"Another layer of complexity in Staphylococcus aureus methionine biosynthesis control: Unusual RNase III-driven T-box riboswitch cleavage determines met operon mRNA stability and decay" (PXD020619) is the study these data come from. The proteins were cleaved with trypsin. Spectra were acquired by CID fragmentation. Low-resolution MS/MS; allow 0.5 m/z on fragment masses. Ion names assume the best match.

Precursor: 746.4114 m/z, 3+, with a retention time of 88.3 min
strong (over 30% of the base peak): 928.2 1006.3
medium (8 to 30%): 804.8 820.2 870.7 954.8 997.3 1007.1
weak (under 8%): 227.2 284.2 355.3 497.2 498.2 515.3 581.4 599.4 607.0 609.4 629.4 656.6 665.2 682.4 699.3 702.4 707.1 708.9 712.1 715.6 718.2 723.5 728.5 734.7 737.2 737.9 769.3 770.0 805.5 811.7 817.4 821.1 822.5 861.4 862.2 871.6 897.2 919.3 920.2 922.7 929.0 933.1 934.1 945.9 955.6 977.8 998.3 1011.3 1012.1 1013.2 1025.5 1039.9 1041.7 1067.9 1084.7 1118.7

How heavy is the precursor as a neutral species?
Multiplying (m/z − 1.00728) by 3 gives a neutral mass of 2236.212 Da.

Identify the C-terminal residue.
Lysine, i.e. K.

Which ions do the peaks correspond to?
a4 355.3
b6-H2O 581.4
y11++ 607.0
y20+++ 708.9
y15++ 820.2
y16++ 870.7
y17++ 928.2
y18++ 977.8
y19-H2O++ 997.3
y19++ 1006.3
y10 1084.7

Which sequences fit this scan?
LIGVDTPETVKPNTPVQPFGK, very high

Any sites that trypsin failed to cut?
No missed sites.

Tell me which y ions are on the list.
y10, y11, y15, y16, y17, y18, y19 and y20.